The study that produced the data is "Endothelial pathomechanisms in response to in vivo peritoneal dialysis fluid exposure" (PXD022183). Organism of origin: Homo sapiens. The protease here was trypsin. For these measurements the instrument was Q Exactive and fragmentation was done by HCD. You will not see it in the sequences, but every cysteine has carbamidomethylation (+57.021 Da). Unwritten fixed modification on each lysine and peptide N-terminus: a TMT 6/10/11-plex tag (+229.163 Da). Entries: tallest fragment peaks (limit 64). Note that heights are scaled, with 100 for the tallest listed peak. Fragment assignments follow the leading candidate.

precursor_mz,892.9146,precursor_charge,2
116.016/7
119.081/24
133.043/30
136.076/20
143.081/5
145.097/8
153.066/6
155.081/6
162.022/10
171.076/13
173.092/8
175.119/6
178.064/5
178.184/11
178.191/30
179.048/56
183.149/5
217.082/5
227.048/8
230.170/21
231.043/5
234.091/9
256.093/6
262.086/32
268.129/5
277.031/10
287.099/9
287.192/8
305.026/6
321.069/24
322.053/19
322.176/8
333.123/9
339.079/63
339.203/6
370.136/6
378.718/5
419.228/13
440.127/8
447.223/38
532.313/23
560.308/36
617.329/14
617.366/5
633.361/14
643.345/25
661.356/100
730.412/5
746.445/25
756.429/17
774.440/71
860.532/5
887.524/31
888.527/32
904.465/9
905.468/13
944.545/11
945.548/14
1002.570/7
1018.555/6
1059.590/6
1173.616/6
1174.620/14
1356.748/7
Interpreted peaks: 179.048: y1 | 339.079: y2 | 440.127: y3 | 287.192: b1 | 447.223: b2 | 560.308: b3 | 661.356: b4 | 774.440: b5 | 887.524: b6 | 944.545: b7 | 1173.616: b10 | 321.069: y2-H2O | 643.345: b4-H2O | 756.429: b5-H2O | 419.228: a2 | 532.313: a3 | 633.361: a4 | 746.445: a5 | 145.097: TA-CO internal | 155.081: TA-H2O internal | 173.092: TA internal | 217.082: DT internal | 234.091: TC-CO internal | 262.086: TC internal | 287.099: GGGD internal | 333.123: ATC internal | 133.043: imm(C(cam)) | 230.170: intact tag | 888.527: b6+i
Candidate peptides:
#1 GCITIIGGGDTATCC (confidence 0.99)
PTMs: only the fixed ones
Elemental formula: C68[13C]4H122N19[15N]O26S3
Theoretical neutral mass: 1783.8106 Da
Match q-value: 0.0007
Protein match: Phosphoglycerate kinase 1 (PGK1, P00558)
Protein positions: 366-380
Neutral mass: 1783.815 Da
Specificity: one end was not made by the enzyme